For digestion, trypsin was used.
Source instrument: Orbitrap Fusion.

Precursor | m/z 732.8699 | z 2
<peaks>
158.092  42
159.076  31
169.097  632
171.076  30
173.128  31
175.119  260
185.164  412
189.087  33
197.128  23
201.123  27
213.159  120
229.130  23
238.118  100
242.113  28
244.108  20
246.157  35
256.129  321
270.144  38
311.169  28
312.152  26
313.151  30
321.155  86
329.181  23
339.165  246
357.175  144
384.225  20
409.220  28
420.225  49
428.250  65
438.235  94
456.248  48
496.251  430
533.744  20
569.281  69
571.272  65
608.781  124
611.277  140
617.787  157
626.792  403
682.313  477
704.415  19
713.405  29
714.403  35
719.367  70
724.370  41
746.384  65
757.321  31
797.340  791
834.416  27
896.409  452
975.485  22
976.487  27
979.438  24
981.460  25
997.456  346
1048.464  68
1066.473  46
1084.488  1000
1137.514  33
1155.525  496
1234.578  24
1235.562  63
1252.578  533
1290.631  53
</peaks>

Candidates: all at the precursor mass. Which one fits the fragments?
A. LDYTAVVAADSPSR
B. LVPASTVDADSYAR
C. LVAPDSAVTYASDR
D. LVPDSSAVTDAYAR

LVPASTVDADSYAR (B).

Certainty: 0.99
Peak annotations: y1-NH3 at 158.092, internal AS at 159.076, internal PA at 169.097, internal ST-H2O at 171.076, internal TV-CO at 173.128, y1 at 175.119, a2 at 185.164, internal ST at 189.087, internal VP at 197.128, internal TV at 201.123, b2 at 213.159, y2-NH3 at 229.130, internal PAS-H2O at 238.118, y2 at 246.157, internal PAS at 256.129, internal PAST at 357.175, y3 at 409.220, internal PASTV at 456.248, y4 at 496.251, y10-H2O++ at 533.744, internal PASTVD at 571.272, y5 at 611.277, y12-H2O++ at 617.787, y12++ at 626.792, y6 at 682.313, y7 at 797.340, y8 at 896.409, y9-H2O at 979.438, y9 at 997.456, y10-H2O at 1066.473, y10 at 1084.488, y11-H2O at 1137.514, y11 at 1155.525, y12-H2O at 1234.578, y12-NH3 at 1235.562, y12 at 1252.578